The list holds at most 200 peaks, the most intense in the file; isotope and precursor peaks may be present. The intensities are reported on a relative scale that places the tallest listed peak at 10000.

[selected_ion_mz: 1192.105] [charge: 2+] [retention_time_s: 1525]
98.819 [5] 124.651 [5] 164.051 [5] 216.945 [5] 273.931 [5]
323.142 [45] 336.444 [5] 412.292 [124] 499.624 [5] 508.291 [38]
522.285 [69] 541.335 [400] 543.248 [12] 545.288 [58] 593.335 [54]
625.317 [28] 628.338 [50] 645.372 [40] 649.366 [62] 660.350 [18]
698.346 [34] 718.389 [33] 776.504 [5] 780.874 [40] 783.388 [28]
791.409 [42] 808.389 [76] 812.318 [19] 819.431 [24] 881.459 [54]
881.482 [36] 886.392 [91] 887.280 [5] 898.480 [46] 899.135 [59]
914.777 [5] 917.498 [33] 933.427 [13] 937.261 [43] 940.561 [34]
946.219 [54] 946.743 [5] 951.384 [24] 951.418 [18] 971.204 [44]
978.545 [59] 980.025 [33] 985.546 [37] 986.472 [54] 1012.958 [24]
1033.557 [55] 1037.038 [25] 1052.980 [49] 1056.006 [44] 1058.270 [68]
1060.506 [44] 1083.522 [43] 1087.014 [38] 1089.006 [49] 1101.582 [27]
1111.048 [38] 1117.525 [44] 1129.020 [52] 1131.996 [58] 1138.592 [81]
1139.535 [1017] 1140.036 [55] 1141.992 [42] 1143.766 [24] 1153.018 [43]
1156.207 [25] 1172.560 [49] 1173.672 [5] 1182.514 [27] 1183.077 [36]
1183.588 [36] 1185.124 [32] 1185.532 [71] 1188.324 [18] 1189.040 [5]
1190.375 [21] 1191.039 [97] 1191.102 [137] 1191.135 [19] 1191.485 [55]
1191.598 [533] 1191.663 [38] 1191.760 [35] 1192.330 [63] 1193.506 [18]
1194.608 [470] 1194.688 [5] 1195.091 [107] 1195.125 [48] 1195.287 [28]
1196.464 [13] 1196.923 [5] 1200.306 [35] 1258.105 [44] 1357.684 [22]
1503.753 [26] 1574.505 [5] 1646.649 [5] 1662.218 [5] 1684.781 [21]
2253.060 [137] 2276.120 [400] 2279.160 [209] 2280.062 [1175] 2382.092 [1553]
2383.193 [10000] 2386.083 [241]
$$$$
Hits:
  ALKVEPENPEYNTGYAVVAYR, toss-up
Observed mass: 2382.195 Da
Labelled peaks: 508.291 is y4; 898.480 is y8; 986.472 is y17²⁺; 412.292 is b4; 541.335 is b5; 881.482 is b8; 978.545 is b9; 881.459 is y8-NH3; 545.288 is b10-H2O²⁺; 1183.077 is precursor-H2O²⁺; 2383.193 is precursor; 1183.588 is precursor-H2O²⁺ M+1

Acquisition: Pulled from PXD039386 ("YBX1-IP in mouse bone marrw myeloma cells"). This sample is of Mus musculus origin. Sample conditions: material: bone marrow myeloma cells; treatment: immunoprecipitation with anti-YBX1 antibody; extract: YBX1 immunoprecipitate, in-gel trypsin digest. Digestion of the proteins employed trypsin. The instrument in this experiment was Q Exactive HF; ions were fragmented by CID.